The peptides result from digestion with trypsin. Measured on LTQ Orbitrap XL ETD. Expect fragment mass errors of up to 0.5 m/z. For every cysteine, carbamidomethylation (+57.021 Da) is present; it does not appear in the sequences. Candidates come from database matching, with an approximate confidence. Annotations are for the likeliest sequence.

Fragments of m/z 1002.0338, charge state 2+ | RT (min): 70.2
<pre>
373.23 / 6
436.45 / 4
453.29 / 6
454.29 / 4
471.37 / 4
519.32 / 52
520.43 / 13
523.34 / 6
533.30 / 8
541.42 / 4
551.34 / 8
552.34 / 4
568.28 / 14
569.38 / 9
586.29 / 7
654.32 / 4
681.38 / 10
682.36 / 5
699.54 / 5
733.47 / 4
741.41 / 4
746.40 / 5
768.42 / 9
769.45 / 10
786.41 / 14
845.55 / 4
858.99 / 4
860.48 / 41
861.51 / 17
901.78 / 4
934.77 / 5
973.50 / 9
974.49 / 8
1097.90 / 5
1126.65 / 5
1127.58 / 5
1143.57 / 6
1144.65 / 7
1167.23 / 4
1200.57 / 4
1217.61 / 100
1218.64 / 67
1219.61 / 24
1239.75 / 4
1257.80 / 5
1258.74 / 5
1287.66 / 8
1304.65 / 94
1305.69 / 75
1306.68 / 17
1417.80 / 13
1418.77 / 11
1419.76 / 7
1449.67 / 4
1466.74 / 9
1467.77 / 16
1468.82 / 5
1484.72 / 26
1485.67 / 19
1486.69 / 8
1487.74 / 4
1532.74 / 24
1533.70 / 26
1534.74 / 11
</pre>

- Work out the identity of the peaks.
  519.32 -> y4, 746.40 -> y6 +NL, 860.48 -> y7 +N, 973.50 -> y8 +I, 1217.61 -> y10 +PF, 1304.65 -> y11 +S, 1417.80 -> y12 +I, 1532.74 -> y13 +D, 586.29 -> b6, 786.41 -> b8 +IS, 1143.57 -> b11 +PFI, 1484.72 -> b14 +NNL, 1200.57 -> y10-NH3, 1287.66 -> y11-NH3, 453.29 -> b5-H2O, 568.28 -> b6-H2O, 681.38 -> b7-H2O, 768.42 -> b8-H2O, 769.45 -> b8-NH3, 1126.65 -> b11-NH3, 1466.74 -> b14-H2O, 1467.77 -> b14-NH3, 520.43 -> y4 M+1, 861.51 -> y7 M+1, 1218.64 -> y10 M+1, 1305.69 -> y11 M+1, 1418.77 -> y12 M+1, 1468.82 -> b14-NH3 M+1, 1485.67 -> b14 M+1, 1533.70 -> y13 M+1

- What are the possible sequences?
  SINGVDISPFINNLPFQK
Certainty: 99%
Not ruled out: n/a